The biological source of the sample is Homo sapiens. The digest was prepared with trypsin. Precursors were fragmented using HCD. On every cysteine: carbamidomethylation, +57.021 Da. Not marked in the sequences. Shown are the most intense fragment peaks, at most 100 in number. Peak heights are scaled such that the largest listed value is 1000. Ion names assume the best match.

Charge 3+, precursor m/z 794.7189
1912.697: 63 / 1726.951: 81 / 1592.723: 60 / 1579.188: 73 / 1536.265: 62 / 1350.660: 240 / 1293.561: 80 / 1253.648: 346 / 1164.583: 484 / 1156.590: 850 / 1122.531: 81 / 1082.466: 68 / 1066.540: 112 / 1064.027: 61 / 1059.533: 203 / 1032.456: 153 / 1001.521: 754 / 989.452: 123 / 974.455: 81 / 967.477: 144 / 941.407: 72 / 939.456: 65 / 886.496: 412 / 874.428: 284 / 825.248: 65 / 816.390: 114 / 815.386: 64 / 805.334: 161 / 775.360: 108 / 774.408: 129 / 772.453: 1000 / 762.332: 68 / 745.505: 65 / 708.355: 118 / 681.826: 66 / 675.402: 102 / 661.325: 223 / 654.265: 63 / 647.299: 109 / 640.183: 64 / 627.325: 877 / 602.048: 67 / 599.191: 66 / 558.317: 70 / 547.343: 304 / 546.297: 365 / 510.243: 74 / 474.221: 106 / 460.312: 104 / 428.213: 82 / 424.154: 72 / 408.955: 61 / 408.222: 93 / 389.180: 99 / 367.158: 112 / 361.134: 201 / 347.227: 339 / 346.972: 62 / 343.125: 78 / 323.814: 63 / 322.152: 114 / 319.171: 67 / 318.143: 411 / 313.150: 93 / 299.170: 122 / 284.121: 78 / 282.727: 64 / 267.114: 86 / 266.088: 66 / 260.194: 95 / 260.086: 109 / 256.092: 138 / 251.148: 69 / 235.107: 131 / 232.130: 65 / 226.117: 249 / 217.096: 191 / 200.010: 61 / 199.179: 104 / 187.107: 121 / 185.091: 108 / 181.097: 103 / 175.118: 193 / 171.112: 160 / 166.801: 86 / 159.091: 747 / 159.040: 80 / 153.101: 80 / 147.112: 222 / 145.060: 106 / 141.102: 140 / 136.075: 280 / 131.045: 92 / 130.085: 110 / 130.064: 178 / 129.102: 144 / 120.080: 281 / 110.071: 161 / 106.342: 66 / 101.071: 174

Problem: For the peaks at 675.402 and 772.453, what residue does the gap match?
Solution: Gap of 97.051 observed, consistent with residue mass 97.053 for proline (P).

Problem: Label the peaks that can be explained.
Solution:
* 147.112 = y1+
* 260.194 = y2+
* 347.227 = y3+
* 460.312 = y4+
* 547.343 = y5+
* 675.402 = y6+
* 772.453 = y7+
* 886.496 = y8+
* 1001.521 = y9+
* 1164.583 = y10+
* 1350.660 = y11+
* 1064.027 = y18++
* 159.040 = b1+
* 256.092 = b2+
* 805.334 = b7+
* 1032.456 = b9+
* 129.102 = y1-H2O+
* 130.085 = y1-NH3+
* 131.045 = a1+
* 226.117 = int(PAG)
* 313.150 = int(PQS)
* 510.243 = int(PAGHF)
* 647.299 = int(PAGHFH)
* 101.071 = immonium Q
* 110.071 = immonium H
* 120.080 = immonium F
* 136.075 = immonium Y
* 159.091 = immonium W

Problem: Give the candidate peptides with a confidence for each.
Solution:
  [Carbamyl]-DPAGHFHQVWYDNPQSISLK [0.99]

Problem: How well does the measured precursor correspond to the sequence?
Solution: Against the calculated m/z of 794.7136, the error is +6.7 ppm.

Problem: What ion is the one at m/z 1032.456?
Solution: m/z: 1032.456 | Ion: b9+ | Description: the first 9 residues (DPAGHFHQV), charge 1+

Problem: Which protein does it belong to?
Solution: Di-N-acetylchitobiase (CTBS, Q01459), residues 320 to 339.